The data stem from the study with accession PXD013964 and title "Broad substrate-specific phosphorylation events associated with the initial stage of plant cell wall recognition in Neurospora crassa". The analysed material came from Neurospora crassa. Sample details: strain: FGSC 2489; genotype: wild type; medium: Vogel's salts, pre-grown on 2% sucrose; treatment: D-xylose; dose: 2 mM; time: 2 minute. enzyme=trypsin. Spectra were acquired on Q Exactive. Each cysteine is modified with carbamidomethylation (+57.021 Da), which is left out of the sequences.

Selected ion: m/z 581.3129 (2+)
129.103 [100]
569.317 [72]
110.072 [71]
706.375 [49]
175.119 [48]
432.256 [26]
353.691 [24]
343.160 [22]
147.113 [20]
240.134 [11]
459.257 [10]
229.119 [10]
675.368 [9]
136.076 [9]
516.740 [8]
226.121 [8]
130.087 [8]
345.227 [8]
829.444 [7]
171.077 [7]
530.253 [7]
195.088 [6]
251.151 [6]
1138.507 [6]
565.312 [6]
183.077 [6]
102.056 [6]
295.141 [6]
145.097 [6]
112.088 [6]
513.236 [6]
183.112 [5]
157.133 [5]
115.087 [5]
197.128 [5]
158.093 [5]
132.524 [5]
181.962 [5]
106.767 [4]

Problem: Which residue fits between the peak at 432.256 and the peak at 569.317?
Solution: For a gap of 137.061, the match is histidine (H), with residue mass 137.059.

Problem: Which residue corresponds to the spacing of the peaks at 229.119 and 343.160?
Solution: Observed 114.041, residue mass 114.043, matched to asparagine (N).

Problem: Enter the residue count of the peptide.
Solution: Its length is 10 residues.

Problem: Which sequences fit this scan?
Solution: LDNLHHSGLR (secure)

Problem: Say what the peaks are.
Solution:
imm. H: 110.07
imm. R-NH3: 112.09
y1-NH3: 158.09
y1: 175.12
b2: 229.12
int LH: 251.15
b3: 343.16
y3: 345.23
y6++: 353.69
y4: 432.26
y5: 569.32
y6: 706.38

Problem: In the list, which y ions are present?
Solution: y1, y3, y4, y5 and y6.

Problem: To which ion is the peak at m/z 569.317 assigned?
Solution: That peak, m/z 569.317, is y5: the last 5 residues (HSGLR), charge 1+.